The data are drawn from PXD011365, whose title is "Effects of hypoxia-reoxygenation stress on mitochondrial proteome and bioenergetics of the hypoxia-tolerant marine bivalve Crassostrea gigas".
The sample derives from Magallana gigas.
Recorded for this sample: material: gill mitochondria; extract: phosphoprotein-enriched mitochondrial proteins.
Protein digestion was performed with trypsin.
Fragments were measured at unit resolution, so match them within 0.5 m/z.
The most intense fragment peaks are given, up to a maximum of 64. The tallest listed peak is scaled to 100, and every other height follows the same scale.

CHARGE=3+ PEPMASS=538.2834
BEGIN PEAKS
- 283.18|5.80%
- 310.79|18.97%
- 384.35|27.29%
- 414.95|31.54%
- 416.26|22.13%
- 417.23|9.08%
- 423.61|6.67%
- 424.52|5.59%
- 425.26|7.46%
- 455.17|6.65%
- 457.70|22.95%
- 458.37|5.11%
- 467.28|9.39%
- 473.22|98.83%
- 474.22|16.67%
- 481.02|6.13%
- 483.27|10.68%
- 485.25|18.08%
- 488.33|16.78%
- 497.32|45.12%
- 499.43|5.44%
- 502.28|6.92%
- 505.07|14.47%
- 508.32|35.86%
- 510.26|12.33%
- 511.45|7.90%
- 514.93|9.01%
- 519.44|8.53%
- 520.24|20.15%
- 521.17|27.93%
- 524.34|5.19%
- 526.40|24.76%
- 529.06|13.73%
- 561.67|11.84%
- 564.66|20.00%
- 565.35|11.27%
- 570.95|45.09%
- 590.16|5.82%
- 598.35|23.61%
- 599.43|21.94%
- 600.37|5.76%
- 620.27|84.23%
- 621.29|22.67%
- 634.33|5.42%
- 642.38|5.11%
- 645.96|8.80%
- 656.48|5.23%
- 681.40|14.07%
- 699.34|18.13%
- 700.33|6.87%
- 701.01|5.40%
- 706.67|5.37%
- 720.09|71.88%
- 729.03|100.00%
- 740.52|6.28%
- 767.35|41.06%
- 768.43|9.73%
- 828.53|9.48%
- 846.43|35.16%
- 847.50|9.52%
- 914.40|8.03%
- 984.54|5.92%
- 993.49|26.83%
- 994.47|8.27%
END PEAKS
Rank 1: GVGSALLTFFFGPDGK (confident)
PTMs: none | Chemical formula: C77H113N17O21 | Precursor mass error: -0.8 ppm | Share of listed intensity explained: 66% | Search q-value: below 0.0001 | Observed mass: 1611.828 Da
Peak labels: 729.03: y14++, 473.22: y5, 620.27: y6, 497.32: b10++, 570.95: b11++, 767.35: y7, 508.32: y9++, 846.43: b9, 414.95: b9-H2O++, 384.35: y7++, 993.49: b10, 598.35: b7, 457.70: y8++, 416.26: y4, 564.66: y10++, 310.79: y6++, 699.34: b8, 485.25: b6, 488.33: b10-H2O++, 474.22: y5 isotope, 681.40: b8-H2O, 768.43: y7 isotope, 847.50: b9 isotope, 467.28: b6-H2O, 994.47: b10 isotope, 914.40: y8, 455.17: y5-H2O, 283.18: b4-H2O